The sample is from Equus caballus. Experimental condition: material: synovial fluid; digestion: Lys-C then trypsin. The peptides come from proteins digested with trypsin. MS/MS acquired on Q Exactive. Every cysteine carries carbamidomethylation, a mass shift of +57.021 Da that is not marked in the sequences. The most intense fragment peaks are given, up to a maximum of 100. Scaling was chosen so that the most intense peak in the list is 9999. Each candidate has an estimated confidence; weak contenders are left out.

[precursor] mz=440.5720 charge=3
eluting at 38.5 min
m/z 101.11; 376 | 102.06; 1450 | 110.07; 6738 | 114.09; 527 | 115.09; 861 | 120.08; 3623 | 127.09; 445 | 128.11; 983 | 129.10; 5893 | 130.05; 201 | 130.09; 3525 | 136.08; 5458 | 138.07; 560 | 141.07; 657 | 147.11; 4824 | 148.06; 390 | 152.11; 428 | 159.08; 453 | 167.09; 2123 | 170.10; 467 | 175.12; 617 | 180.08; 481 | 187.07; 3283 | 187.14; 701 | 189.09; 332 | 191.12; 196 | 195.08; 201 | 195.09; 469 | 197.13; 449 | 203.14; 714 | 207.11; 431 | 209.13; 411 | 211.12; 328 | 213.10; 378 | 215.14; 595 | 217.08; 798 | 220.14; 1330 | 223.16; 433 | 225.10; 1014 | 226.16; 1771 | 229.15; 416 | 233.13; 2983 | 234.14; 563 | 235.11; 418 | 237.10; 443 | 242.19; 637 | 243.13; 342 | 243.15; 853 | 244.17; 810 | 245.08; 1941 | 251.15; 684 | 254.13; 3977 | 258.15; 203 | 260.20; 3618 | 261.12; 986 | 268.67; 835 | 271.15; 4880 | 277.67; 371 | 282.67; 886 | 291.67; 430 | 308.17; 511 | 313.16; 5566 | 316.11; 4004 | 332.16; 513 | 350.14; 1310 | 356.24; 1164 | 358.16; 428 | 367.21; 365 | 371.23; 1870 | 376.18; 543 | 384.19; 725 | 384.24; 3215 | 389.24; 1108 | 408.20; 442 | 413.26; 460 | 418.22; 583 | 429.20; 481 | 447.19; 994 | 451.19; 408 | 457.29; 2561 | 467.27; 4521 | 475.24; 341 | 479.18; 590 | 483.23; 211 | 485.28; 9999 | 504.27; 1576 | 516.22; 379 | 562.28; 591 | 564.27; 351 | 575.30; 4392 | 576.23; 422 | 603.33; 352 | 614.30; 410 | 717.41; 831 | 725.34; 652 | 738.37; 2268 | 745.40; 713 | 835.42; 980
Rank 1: NRLTPYADELK (very strong)
Mods: none
Monoisotopic mass: 1318.6881 Da
Matched intensity: 70%
Bond coverage: 10 of 10
Source protein: Apolipoprotein A-IV (APOA4, F6RZ27)
Organism: Equus caballus
Precursor neutral mass: 1318.694 Da
Matched peaks: 147.11 y1 | 260.20 y2 | 389.24 y3 | 504.27 y4 | 575.30 y5 | 738.37 y6 | 835.42 y7 | 418.22 y7++ | 603.33 y10++ | 271.15 b2 | 384.24 b3 | 485.28 b4 | 243.15 b4++ | 291.67 b5++ | 745.40 b6 | 129.10 y1-H2O | 130.09 y1-NH3 | 242.19 y2-H2O | 371.23 y3-H2O | 254.13 b2-NH3 | 367.21 b3-NH3 | 467.27 b4-H2O | 234.14 b4-H2O++ | 282.67 b5-H2O++ | 356.24 a3 | 457.29 a4 | 717.41 a6 | 159.08 int(AD-CO) | 187.07 int(AD) | 187.14 int(LT-CO) | 197.13 int(LT-H2O) | 207.11 int(YA-CO) | 215.14 int(LT) | 217.08 int(DE-CO) | 233.13 int(PY-CO) | 235.11 int(YA) | 243.13 int(EL) | 245.08 int(DE) | 261.12 int(PY) | 316.11 int(ADE) | 332.16 int(PYA) | 350.14 int(YAD) | 358.16 int(DEL) | 429.20 int(ADEL) | 447.19 int(PYAD) | 479.18 int(YADE) | 576.23 int(PYADE) | 101.11 imm. K | 102.06 imm. E | 136.08 imm. Y